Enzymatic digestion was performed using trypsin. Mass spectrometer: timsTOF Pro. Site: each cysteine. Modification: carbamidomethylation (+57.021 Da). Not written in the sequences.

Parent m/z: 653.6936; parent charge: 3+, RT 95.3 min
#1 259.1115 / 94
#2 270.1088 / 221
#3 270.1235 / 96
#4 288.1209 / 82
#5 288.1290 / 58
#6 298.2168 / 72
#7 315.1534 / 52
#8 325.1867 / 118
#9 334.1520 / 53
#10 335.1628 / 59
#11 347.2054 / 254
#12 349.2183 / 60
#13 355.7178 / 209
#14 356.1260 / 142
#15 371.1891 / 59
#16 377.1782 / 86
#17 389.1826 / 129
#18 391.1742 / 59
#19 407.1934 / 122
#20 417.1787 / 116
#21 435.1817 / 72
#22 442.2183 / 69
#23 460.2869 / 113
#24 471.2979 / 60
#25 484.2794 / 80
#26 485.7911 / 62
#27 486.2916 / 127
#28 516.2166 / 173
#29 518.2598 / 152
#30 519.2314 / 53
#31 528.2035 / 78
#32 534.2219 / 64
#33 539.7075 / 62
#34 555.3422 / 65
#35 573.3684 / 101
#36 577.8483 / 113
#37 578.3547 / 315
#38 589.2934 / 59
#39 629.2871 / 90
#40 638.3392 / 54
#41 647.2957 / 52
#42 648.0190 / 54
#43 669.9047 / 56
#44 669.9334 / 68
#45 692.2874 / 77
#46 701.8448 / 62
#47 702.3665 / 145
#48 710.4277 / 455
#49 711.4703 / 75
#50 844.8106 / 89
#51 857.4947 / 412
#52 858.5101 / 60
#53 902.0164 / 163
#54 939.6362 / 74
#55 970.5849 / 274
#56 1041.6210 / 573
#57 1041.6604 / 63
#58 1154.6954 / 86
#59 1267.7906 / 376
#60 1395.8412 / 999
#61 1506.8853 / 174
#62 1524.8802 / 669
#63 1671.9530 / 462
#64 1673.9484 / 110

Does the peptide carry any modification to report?
No reportable modification.

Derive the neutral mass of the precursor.
Applying (m/z − 1.00728) × 3 yields 1958.059 Da.

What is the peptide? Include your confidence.
GTEFEGAIIALFHLLATR
Confidence: very strong, 99%
Not ruled out: nothing close

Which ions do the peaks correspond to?
y3: 347.21
y4: 460.29
y5: 573.37
y6: 710.43
y6 2+: 355.72
y7: 857.49
y8: 970.58
y8 2+: 485.79
y9: 1041.62
y10: 1154.70
y10 2+: 577.85
y11: 1267.79
y12 2+: 669.90
y13: 1395.84
y14: 1524.88
y15: 1671.95
b3: 288.12
b4: 435.18
b7: 692.29
y14-H2O: 1506.89
b3-H2O: 270.11
b4-H2O: 417.18
a4: 407.19
precursor-NH3 3+: 648.02
int(EGAI): 371.19

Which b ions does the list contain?
b3, b4 and b7.